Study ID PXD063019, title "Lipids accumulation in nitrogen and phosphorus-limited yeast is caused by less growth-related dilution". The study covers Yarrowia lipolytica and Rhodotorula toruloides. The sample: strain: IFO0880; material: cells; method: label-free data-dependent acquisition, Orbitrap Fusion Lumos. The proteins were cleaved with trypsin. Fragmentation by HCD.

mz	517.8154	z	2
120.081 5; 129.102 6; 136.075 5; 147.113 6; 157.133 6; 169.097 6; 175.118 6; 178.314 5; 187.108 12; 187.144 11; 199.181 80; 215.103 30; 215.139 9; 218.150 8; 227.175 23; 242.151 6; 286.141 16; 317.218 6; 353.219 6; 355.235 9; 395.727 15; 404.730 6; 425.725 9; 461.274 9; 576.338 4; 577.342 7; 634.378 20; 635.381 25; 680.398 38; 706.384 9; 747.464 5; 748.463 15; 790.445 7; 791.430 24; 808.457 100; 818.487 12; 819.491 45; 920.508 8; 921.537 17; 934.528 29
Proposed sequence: IIQYSLVAK
ID confidence: firm
Alternatives: nothing close
Modifications: none | Precursor error: -0.9 ppm | Matched intensity: 55% | Bonds covered: 6 of 8 | Order not fixed by the main ion series: Y4-L6
Assigned peaks: y1 (147.113), y2 (218.150), y3 (317.218), y6 (680.398), y7 (808.457), y7²⁺ (404.730), y8 (921.537), y8²⁺ (461.274), b2 (227.175), b3 (355.235), y1-H2O (129.102), y7-H2O (790.445), y7-NH3 (791.430), y7-H2O²⁺ (395.727), a2 (199.181), internal IQ (242.151), Imm-Y (136.075)